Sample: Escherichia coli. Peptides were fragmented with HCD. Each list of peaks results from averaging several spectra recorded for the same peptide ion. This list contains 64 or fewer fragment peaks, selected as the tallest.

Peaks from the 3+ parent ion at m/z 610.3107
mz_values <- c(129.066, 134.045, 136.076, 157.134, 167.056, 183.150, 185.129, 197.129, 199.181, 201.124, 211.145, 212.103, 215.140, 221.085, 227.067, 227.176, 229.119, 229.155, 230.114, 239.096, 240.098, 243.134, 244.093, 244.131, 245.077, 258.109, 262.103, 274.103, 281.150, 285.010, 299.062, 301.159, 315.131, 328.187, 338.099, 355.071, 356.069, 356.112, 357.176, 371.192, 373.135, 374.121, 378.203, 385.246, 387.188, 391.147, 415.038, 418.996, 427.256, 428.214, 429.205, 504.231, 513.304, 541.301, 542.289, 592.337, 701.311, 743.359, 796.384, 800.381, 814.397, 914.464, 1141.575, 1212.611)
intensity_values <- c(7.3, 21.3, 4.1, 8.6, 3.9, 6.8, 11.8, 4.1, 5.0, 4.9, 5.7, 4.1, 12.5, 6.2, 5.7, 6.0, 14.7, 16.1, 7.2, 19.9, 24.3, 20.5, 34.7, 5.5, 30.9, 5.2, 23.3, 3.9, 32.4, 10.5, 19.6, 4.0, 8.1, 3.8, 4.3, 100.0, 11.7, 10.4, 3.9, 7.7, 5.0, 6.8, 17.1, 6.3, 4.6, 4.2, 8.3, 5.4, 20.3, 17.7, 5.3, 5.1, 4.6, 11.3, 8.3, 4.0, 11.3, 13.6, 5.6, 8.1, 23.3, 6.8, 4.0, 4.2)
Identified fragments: y1 +D (134.045), y2 +Q (262.103), y3 +E (391.147), y4 +L (504.231), b2 +IA (185.129), b4 +DQ (428.214), b5 +I (541.301), b7 +SD (743.359), b8 +A (814.397), b11 +VLD (1141.575), b12 +A (1212.611), y2-H2O (244.093), y2-NH3 (245.077), y3-H2O (373.135), y3-NH3 (374.121), b8-H2O (796.384), a2 (157.134), a5 (513.304), internal-SDA (274.103), internal-ADQ (315.131), internal-VLD (328.187), internal-DQI (357.176), internal-LEQ (371.192), internal-ISDA (387.188), internal-AILE (427.256)
Putative peptide: IADQISDAVLDAILEQD (99%)
Formula: C78H129N19O31 | Backbone bonds with an ion: 11 of 16 | Taxon: Escherichia coli